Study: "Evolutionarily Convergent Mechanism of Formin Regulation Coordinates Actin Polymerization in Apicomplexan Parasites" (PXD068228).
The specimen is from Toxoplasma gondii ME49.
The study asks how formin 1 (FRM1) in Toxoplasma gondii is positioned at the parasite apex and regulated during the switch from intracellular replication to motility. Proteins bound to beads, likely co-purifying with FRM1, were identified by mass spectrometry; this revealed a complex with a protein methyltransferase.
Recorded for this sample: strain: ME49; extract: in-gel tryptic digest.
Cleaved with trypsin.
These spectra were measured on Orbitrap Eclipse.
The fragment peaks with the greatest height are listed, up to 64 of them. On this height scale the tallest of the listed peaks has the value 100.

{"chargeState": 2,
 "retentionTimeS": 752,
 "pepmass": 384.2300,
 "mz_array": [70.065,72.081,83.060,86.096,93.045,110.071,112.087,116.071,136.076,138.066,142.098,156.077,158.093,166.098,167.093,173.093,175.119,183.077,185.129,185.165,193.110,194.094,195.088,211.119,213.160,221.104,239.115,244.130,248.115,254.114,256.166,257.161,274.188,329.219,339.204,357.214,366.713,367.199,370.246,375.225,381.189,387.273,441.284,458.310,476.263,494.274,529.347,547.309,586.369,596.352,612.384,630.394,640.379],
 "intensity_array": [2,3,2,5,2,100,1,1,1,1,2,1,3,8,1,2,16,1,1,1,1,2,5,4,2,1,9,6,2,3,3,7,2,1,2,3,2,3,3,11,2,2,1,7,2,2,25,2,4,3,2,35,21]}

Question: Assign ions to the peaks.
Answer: 175.119 is y1 +R, 274.188 is y2 +V, 387.273 is y3 +L, 458.310 is y4 +A, 529.347 is y5 +A, 630.394 is y6 +T, 239.115 is b2 +HT, 381.189 is b4 +AA, 494.274 is b5 +L, 158.093 is y1-NH3, 257.161 is y2-NH3, 370.246 is y3-NH3, 441.284 is y4-NH3, 612.384 is y6-H2O, 221.104 is b2-H2O, 476.263 is b5-H2O, 211.119 is a2, 375.225 is precursor-H2O++, 173.093 is TA internal, 185.129 is AL internal, 185.165 is LV-CO internal, 213.160 is LV internal, 244.130 is TAA internal, 256.166 is AAL internal, 357.214 is TAAL internal, 72.081 is imm. V, 86.096 is imm. L/I, 110.071 is imm. H, 112.087 is imm. R-NH3

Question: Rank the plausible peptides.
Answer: HTAALVR
Est. probability: 99%

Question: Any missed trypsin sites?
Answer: Missed cleavages: none.

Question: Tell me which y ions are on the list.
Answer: y1, y2, y3, y4, y5 and y6.

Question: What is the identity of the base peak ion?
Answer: m/z 110.071 is identified as imm. H, representing the immonium ion of histidine.